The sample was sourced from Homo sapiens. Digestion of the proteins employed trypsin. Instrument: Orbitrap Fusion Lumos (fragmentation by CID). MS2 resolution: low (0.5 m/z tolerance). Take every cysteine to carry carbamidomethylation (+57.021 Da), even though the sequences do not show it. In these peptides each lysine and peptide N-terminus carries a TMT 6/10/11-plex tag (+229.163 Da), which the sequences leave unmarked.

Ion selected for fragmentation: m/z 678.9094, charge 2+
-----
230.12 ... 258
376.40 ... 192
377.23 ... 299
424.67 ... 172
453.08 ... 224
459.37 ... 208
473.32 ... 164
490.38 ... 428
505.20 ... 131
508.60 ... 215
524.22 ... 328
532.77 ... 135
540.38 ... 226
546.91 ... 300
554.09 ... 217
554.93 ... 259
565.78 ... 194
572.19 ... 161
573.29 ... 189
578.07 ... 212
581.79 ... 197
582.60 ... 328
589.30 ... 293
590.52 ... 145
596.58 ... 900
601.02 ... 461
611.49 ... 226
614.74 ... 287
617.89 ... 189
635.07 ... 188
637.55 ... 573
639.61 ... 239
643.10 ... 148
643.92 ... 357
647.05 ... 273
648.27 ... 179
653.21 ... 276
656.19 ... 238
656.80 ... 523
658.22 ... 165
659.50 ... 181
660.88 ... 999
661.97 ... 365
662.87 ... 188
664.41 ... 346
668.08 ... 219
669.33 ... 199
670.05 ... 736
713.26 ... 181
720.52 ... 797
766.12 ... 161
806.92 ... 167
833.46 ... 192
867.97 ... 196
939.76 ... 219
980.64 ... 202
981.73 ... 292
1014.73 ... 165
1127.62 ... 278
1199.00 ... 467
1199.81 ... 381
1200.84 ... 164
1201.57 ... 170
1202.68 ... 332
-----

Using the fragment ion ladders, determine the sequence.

Neutral precursor mass: 1355.804 Da, from m/z 678.9094 at charge 2+.

y ions: C-terminus first, starting mass water plus a proton (19.018):
y1 376.40: +357.38 = K(+229.16)
y2 490.38: +113.98 = N
y3 589.30: +98.92 = V
y4 720.52: +131.22 = M
y5 833.46: +112.94 = L/I
y6 980.64: +147.18 = F
Step from the last y ion to MH+: 376.17 = F with the terminal +229.16

From the N-terminus, the b series, with one proton (1.007) as its origin:
b1 377.23: +376.22 = F with the terminal +229.16
b2 524.22: +146.99 = F
b3 637.55: +113.33 = L/I
b? 981.73: +344.18 = a gap that this step does not resolve
From the final b ion to the whole peptide (MH+ minus water): 357.07 = K(+229.16)

Peptide matched to the spectrum: FFLMVNK, computed mass 1355.804 Da. Note that the steps do not separate L from I.

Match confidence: 99%
What each peak is: 376.40 -> y1, 377.23 -> b1, 473.32 -> y2-17, 490.38 -> y2, 524.22 -> b2, 589.30 -> y3, 637.55 -> b3, 670.05 -> precursor-18(2+), 720.52 -> y4, 833.46 -> y5, 980.64 -> y6, 981.73 -> b6